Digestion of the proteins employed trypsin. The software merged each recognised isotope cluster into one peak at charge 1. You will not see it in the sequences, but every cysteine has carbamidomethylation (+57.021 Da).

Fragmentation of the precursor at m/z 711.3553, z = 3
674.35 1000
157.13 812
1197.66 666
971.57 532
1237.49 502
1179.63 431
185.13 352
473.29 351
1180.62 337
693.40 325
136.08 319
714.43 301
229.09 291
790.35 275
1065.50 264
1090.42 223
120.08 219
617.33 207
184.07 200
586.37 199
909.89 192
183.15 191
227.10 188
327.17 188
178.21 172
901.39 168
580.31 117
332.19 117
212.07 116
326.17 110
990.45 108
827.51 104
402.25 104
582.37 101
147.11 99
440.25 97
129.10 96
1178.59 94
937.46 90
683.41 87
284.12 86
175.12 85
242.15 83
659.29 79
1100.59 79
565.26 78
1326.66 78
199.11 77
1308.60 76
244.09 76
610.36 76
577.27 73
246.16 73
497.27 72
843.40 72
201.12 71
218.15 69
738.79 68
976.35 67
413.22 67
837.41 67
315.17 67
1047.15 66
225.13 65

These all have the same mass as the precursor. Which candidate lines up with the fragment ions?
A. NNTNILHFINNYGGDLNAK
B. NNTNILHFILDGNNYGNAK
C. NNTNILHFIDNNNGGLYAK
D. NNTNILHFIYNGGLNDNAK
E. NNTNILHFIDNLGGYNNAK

Candidate A, NNTNILHFINNYGGDLNAK. b and y ions matched: 9 for A, 6 for B, 5 for C, 7 for D and 6 for E.

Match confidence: very high
Assignments:
imm F 120.08
y(1)-H2O 129.10
imm Y 136.08
y(1) 147.11
y(2)-NH3 201.12
b(2)-NH3 212.07
y(2) 218.15
b(2) 229.09
y(3)-NH3 315.17
y(3) 332.19
y(6) 617.33
y(7) 674.35
y(8) 837.41
b(8)-NH3 937.46
y(10) 1065.50
y(11) 1178.59